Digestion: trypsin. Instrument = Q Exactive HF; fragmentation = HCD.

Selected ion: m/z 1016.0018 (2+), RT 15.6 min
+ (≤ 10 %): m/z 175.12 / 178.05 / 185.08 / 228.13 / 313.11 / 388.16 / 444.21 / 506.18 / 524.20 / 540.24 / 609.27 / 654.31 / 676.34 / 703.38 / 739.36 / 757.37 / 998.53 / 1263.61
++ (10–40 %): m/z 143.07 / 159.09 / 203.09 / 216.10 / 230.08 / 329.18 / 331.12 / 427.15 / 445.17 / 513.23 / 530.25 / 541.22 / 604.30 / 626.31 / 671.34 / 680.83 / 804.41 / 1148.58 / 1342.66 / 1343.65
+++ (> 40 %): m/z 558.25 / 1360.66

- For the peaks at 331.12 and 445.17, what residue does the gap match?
  The observed gap, 114.05, agrees with the residue mass of asparagine (N), 114.04.

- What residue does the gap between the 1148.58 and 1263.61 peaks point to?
  With a residue mass of 115.03, asparagine (N) with deamidation matches the gap of 115.03.

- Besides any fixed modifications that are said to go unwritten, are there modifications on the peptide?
  Yes, it carries deamidation on N8.

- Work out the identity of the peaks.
  604.30  y5
804.41  y7 +TV
1148.58  y11
1263.61  y12 +N[+0.9840]
1360.66  y13 +P
680.83  y13^2
230.08  b2 +ND
331.12  b3 +T
445.17  b4 +N
558.25  b5 +L
671.34  b6 +I
1342.66  y13-18
1343.65  y13-17
313.11  b3-18
427.15  b4-18
540.24  b5-18
541.22  b5-17
654.31  b6-17
530.25  a5
216.10  int. TN
228.13  int. NL
329.18  int. TNL
444.21  int. DTNL

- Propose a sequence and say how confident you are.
  NDTNLIPN[+0.9840]GSSITVNQTNK
Assignment confidence: 0.98

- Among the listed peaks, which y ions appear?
  y5, y7, y11, y12 and y13.